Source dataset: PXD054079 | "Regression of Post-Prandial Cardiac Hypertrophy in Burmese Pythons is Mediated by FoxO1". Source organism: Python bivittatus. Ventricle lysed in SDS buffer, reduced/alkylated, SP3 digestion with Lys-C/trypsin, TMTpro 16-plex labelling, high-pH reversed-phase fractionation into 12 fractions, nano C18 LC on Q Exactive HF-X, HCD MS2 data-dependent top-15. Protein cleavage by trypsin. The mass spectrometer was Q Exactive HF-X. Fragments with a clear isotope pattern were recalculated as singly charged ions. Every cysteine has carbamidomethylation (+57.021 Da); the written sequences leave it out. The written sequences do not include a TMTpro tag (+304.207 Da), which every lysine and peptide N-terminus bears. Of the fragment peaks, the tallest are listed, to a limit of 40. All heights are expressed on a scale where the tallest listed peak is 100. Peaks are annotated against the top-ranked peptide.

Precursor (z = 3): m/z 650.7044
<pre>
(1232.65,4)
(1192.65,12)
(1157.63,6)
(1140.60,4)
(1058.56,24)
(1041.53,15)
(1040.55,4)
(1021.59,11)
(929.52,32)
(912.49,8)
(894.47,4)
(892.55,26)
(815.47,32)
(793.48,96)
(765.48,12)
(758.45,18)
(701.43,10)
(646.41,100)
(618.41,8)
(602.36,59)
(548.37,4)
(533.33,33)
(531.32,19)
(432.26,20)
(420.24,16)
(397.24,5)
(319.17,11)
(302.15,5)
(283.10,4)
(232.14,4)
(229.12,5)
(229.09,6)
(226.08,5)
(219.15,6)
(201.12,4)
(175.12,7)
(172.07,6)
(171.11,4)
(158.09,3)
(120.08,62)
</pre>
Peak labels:
imm(F): 120.08
y1-NH3: 158.09
internal VA: 171.11
internal NG: 172.07
y1: 175.12
internal LS: 201.12
internal NGG: 229.09
internal VE: 229.12
y2: 232.14
y3-NH3: 302.15
y3: 319.17
b1: 420.24
y4: 432.26
y5: 531.32
b2: 533.33
y6: 602.36
a3: 618.41
b3: 646.41
y7: 701.43
y8: 758.45
a4: 765.48
b4: 793.48
y9: 815.47
b5: 892.55
y10-NH3: 912.49
y10: 929.52
b6: 1021.59
y11-H2O: 1040.55
y11-NH3: 1041.53
y11: 1058.56
y12-NH3: 1140.60
y12: 1157.63
b8: 1192.65
b9-NH3: 1232.65
Potential peptides:
  DLLFVENGGVAVLSGR	firm, 99%
Elemental formula: C81[13C]7H145N21[15N]2O26
Monoisotopic mass: 1949.0907 Da
Error: +0.4 ppm
Intensity explained: 96%
Cleavages seen: 15 of 15
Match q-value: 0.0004
Source protein: Apoptosis-inducing factor 1, mitochondrial (AIFM1, A0A9F2WLA6)
Position in protein: 162-177
Observed mass: 1949.091 Da